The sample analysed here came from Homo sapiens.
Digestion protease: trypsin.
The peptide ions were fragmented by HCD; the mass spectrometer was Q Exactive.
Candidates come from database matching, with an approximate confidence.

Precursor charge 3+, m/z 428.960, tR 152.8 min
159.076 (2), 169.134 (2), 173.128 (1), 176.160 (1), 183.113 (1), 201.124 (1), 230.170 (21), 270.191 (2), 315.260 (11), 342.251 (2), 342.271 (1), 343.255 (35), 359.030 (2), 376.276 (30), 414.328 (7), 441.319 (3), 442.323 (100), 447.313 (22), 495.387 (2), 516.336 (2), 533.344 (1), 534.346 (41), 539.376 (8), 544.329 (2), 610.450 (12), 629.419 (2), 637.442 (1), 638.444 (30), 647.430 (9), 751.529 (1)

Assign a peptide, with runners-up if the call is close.
[TMT6plex]-LVPVLSAK[TMT6plex]
Match confidence: 0.99
Competing matches: none close

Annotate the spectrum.
442.323 b2, 534.346 y3, 343.255 b1, 638.444 b4, 376.276 y1, 447.313 y2, 230.170 whole tag, 610.450 a4, 315.260 a1, 647.430 y4, 539.376 b3, 414.328 a2, 629.419 y4-18, 516.336 y3-18, 159.076 internal-SA, 183.113 internal-LS-18, 173.128 internal-LS-28, 201.124 internal-LS, 751.529 b5

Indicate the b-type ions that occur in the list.
b1, b2, b3, b4 and b5.